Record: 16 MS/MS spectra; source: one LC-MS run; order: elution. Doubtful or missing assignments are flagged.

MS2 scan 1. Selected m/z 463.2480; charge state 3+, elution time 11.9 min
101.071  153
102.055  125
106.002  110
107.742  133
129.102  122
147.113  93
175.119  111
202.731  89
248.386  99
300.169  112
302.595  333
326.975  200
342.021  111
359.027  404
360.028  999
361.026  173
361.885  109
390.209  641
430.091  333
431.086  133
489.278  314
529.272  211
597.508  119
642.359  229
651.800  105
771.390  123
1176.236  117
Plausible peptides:
1. KGQSAGLEQVGASR 90%
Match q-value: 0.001
From protein: Uncharacterized protein (ASPBRDRAFT_452865, A0A1L9US92)
Species: Aspergillus brasiliensis
Measured neutral mass: 1386.722 Da
Ion assignments:
101.071  imm(Q)
102.055  imm(E)
175.119  y1
300.169  y6-H2O²⁺
390.209  y4
489.278  y5
529.272  b6
642.359  b7

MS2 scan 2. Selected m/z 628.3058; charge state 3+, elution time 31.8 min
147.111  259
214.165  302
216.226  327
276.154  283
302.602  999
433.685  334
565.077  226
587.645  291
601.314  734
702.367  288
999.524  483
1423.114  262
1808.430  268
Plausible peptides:
1. QSVTESHDPSLTPLDEK 90%
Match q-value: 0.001
From protein: Nephrocystin 3-like N-terminal domain-containing protein (ASPBRDRAFT_211648, A0A1L9U3L0)
Species: Aspergillus brasiliensis
Measured neutral mass: 1881.896 Da
Ion assignments:
147.111  y1
276.154  y2
433.685  b8-H2O²⁺
601.314  y5
702.367  y6
999.524  y9

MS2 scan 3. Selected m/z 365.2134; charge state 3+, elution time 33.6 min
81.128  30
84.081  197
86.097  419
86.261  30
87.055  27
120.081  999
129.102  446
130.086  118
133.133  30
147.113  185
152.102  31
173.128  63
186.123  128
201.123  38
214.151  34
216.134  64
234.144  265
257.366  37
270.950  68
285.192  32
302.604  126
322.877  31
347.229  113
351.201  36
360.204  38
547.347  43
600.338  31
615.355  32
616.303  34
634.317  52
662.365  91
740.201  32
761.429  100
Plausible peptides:
1. FGKVDSLLSK 99%
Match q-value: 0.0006
From protein: Cholesterol oxidase (ASPBRDRAFT_204420, A0A1L9URA2)
Species: Aspergillus brasiliensis
Measured neutral mass: 1092.618 Da
Ion assignments:
84.081  imm(K-NH3)
86.097  imm(L/I)
120.081  imm(F)
129.102  y1-H2O
130.086  y1-NH3
147.113  y1
173.128  SL-CO internal
186.123  GK internal
201.123  SL internal
216.134  y2-H2O
234.144  y2
285.192  GKV internal
347.229  y3
547.347  y5
616.303  b6-H2O
634.317  b6
662.365  y6
761.429  y7

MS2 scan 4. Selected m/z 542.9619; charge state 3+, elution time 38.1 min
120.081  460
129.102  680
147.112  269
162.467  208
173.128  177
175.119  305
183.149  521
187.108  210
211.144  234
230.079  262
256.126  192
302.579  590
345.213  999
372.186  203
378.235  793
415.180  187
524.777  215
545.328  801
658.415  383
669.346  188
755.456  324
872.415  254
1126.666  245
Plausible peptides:
1. GGDASIKDGAPLSLPTK 90%
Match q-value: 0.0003
From protein: Coatomer subunit beta' (ASPBRDRAFT_51863, A0A1L9UWZ5)
Species: Aspergillus brasiliensis
Measured neutral mass: 1625.864 Da
Ion assignments:
129.102  y1-H2O
147.112  y1
183.149  PL-CO internal
211.144  PL internal
230.079  b3
345.213  y3
372.186  KDGA internal
378.235  y7²⁺
545.328  y5
658.415  y6
755.456  y7
872.415  b10
1126.666  y11

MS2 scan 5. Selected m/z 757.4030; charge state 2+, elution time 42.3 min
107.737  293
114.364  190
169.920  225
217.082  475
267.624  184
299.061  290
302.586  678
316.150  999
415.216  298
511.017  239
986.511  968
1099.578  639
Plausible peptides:
1. TDVVINNNLEVQR 90%
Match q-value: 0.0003
From protein: Cytoskeleton assembly control protein Sla2 (ASPBRDRAFT_61705, A0A1L9V320)
Species: Aspergillus brasiliensis
Measured neutral mass: 1512.791 Da
Ion assignments:
217.082  b2
316.150  b3
415.216  b4
986.511  y8
1099.578  y9

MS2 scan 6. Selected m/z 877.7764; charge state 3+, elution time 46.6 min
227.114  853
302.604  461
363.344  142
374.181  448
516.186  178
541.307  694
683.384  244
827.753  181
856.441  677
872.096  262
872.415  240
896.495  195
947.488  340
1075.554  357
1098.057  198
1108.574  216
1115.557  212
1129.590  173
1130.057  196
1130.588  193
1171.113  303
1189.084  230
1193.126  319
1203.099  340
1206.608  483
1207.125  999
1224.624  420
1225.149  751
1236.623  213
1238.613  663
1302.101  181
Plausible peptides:
1. GLRVDGVSYGAQQGAM(+15.99)EGRPIVFAH 90%
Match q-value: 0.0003
From protein: LTD domain-containing protein (ASPBRDRAFT_61553, A0A1L9V2F2)
Species: Aspergillus brasiliensis
Measured neutral mass: 2630.307 Da
Ion assignments:
227.114  y2
374.181  y3
541.307  b5
683.384  y6
856.441  parent-CH4SO³⁺
872.096  parent-NH3³⁺
896.495  y8
947.488  b9
1075.554  b11
1203.099  b23²⁺
1238.613  b24²⁺

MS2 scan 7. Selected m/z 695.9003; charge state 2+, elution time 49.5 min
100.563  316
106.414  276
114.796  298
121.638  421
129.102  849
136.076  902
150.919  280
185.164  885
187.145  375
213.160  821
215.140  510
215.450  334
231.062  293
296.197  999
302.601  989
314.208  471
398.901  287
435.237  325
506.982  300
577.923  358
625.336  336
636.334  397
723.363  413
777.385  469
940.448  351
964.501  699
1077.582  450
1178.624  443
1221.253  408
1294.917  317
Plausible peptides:
1. IVTILQSPTQYK 90%
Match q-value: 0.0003
From protein: Ribosomal protein S13p/S18e (ASPBRDRAFT_205622, A0A1L9UNP1)
Species: Aspergillus brasiliensis
Measured neutral mass: 1389.786 Da
Ion assignments:
129.102  y1-H2O
136.076  imm(Y)
185.164  a2
187.145  TI-CO internal
213.160  b2
215.140  TI internal
296.197  b3-H2O
314.208  b3
636.334  y5
723.363  y6
964.501  y8
1077.582  y9
1178.624  y10

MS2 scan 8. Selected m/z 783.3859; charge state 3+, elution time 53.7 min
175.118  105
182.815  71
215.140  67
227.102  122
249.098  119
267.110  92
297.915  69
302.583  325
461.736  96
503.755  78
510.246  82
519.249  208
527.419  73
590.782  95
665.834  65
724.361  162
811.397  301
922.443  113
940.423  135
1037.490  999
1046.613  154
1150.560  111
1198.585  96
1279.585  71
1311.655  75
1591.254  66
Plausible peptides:
1. EHGEKVEIFELPESGEYTVR 90%
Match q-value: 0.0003
From protein: Fatty acid synthase subunit alpha (ASPBRDRAFT_205359, A0A1L9UUG5)
Species: Aspergillus brasiliensis
Measured neutral mass: 2347.136 Da
Ion assignments:
175.118  y1
227.102  PE internal
249.098  b2-H2O
267.110  b2
461.736  b8²⁺
510.246  y9-H2O²⁺
519.249  y9²⁺
590.782  b10-H2O²⁺
724.361  y6
811.397  y7
922.443  y8-H2O
940.423  y8
1037.490  y9
1150.560  y10
1198.585  b10
1311.655  b11

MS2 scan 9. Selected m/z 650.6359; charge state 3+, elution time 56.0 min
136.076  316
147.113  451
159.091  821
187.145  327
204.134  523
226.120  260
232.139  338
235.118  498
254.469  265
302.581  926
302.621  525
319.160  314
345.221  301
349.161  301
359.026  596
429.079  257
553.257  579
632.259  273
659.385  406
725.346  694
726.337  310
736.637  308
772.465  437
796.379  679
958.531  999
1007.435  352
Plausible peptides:
1. WNPHNPNFFATASFDGK 90%
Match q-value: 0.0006
From protein: Protein transport protein SEC31 (ASPBRDRAFT_39048, A0A1L9UYA8)
Species: Aspergillus brasiliensis
Measured neutral mass: 1948.886 Da
Ion assignments:
147.113  y1
159.091  imm(W)
204.134  y2
319.160  y3
349.161  NPH internal
553.257  y5
632.259  b5-NH3
725.346  y7
796.379  y8
1007.435  b8
Probably co-isolated: LTQGELSNLIGR, charge 2, m/z 650.86; its peaks: y2 232.139, y3 345.221, y6 659.385, y7 772.465, y9 958.531

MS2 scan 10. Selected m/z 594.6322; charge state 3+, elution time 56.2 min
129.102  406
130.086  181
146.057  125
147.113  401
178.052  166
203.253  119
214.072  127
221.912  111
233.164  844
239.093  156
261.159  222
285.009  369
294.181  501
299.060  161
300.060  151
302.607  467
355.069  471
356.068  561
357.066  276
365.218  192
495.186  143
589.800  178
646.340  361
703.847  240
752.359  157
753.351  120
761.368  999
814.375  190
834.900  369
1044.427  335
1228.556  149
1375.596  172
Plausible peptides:
1. LFDDLGRDNSGNIAFK 99%
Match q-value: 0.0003
From protein: Uncharacterized protein (ASPBRDRAFT_119451, A0A1L9USW0)
Species: Aspergillus brasiliensis
Measured neutral mass: 1780.875 Da
Ion assignments:
129.102  y1-H2O
130.086  y1-NH3
147.113  y1
233.164  a2
261.159  b2
294.181  y2
365.218  y3
589.800  y11²⁺
646.340  y12²⁺
703.847  y13²⁺
752.359  y14-H2O²⁺
761.368  y14²⁺
834.900  y15²⁺

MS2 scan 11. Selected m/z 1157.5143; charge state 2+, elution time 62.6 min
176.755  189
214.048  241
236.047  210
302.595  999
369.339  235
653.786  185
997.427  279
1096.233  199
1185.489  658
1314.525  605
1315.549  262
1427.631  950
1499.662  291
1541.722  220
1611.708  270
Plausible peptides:
1. TYAGYM(+15.99)AILESTSGEAGYEER 60%
2. something else 40%
Measured neutral mass: 2313.014 Da
Ion assignments:
997.427  y9
1185.489  y11
1314.525  y12
1427.631  y13

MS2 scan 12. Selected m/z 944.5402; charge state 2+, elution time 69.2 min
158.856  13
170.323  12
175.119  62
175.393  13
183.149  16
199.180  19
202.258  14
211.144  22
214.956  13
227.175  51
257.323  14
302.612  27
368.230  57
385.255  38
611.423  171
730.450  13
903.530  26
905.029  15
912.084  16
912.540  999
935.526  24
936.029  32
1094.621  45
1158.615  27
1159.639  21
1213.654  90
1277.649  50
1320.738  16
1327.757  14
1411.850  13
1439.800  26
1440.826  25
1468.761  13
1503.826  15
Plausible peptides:
1. LIIFSRPM(+15.99)STDLLPIR 90%
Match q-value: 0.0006
From protein: Nephrocystin 3-like N-terminal domain-containing protein (ASPBRDRAFT_162737, A0A1L9U5M6)
Species: Aspergillus brasiliensis
Measured neutral mass: 1887.066 Da
Ion assignments:
175.119  y1
199.180  a2
227.175  b2
368.230  y3-NH3
385.255  y3
611.423  y5
912.540  parent-CH4SO²⁺
935.526  parent-H2O²⁺
936.029  parent-NH3²⁺
1094.621  y10-CH4SO
1158.615  y10
1213.654  b11-CH4SO
1277.649  b11
1503.826  b13

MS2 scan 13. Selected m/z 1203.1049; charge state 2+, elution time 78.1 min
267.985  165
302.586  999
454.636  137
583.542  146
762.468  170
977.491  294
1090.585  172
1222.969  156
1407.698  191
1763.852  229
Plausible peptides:
1. GTIAEGLLDESTGAISASDQQLTK 60%
2. something else 40%
Measured neutral mass: 2404.195 Da
Ion assignments:
977.491  y9
1090.585  y10
1763.852  y17

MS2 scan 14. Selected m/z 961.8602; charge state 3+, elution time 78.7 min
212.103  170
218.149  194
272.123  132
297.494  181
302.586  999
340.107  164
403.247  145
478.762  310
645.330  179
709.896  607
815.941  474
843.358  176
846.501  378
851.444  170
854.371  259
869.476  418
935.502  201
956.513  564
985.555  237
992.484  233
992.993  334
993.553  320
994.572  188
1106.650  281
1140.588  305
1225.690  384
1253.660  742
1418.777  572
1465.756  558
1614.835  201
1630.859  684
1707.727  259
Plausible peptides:
1. SVRPTTVQSPSLPDPNTLFTSLLERK 90%
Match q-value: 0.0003
From protein: linoleate 8R-lipoxygenase (ASPBRDRAFT_127895, A0A1L9UH05)
Species: Aspergillus brasiliensis
Measured neutral mass: 2882.559 Da
Ion assignments:
212.103  PN internal
272.123  SPS internal
478.762  b9²⁺
709.896  y12²⁺
815.941  y14²⁺
846.501  y7
869.476  b8
956.513  b9
993.553  y8
1106.650  y9
1140.588  b11
1253.660  b12
1418.777  y12
1465.756  b14
1630.859  y14

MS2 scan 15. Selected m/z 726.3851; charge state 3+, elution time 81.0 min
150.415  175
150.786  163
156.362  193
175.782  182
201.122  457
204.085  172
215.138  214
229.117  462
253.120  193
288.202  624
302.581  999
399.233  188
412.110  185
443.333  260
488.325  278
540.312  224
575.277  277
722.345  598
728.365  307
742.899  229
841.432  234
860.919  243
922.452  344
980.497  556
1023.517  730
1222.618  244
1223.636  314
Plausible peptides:
1. AGGTKPSELLSITSLFGDDLR 90%
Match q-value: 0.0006
From protein: Mannitol 2-dehydrogenase (ASPBRDRAFT_197155, A0A1L9UFL0)
Species: Aspergillus brasiliensis
Measured neutral mass: 2176.133 Da
Ion assignments:
288.202  y2
575.277  y5
722.345  y6
728.365  b8
841.432  b9
922.452  y8
1023.517  y9
1223.636  y11

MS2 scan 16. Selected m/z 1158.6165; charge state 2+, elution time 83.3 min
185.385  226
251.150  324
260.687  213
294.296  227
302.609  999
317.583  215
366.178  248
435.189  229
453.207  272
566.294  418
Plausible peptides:
1. IHDSLPAQISQIFYDAAVISK 60%
2. something else 40%
Measured neutral mass: 2315.218 Da
Ion assignments:
251.150  b2
366.178  b3
453.207  b4
566.294  b5

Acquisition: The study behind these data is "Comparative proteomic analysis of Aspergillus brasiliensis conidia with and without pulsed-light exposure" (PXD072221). Sample from Aspergillus brasiliensis CBS 101740. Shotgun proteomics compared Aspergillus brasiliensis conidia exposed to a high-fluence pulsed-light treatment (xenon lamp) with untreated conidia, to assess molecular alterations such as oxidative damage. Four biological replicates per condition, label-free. Proteins briefly migrated in SDS-PAGE, excised as a single band, cysteines alkylated, trypsin digested; label-free LC-MS/MS on a Q Exactive HF. Sample conditions: strain: CBS 101740; material: conidia; treatment: untreated control; dose: 0 J/cm2. The digestion used trypsin. Instrument | Q Exactive HF.